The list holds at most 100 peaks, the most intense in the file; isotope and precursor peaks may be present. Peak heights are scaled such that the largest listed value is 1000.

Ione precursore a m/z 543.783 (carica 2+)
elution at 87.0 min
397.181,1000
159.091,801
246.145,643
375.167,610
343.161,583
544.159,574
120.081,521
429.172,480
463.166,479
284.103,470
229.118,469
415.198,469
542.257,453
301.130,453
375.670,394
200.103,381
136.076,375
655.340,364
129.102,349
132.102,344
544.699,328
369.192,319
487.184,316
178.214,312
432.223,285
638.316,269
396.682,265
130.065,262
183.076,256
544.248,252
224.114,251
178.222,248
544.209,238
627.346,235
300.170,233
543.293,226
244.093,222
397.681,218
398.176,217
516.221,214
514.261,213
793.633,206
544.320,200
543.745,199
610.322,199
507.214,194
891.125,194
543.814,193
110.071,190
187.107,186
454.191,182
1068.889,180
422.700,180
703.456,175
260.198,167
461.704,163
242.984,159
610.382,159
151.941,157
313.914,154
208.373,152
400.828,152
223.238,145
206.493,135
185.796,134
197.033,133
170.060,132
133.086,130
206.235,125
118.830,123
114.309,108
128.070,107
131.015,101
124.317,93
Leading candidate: AQNDLIWNI (confidence 0.99)
Modifications: none
Calculated mass: 1085.5506 Da
Cleavages seen: 5 of 8
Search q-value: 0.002
Species: Homo sapiens
Measured neutral mass: 1085.551 Da
Order taken from the database: A1-Q2, N3-D4
Peaks accounted for: 132.102: y1 | 246.145: y2 | 432.223: y3 | 200.103: b2 | 429.172: b4 | 655.340: b6 | 229.118: y2-NH3 | 415.198: y3-NH3 | 183.076: b2-NH3 | 638.316: b6-NH3 | 627.346: a6 | 343.161: int NDL | 159.091: Imm-W

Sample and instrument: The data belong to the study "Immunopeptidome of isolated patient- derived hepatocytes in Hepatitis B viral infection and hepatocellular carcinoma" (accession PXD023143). The origin of the sample is Homo sapiens. Recorded for this sample: extract: HLA-I bound peptides (immunoprecipitation). Undigested sample; no protease applied. Data were collected with HCD fragmentation on Orbitrap Fusion Lumos.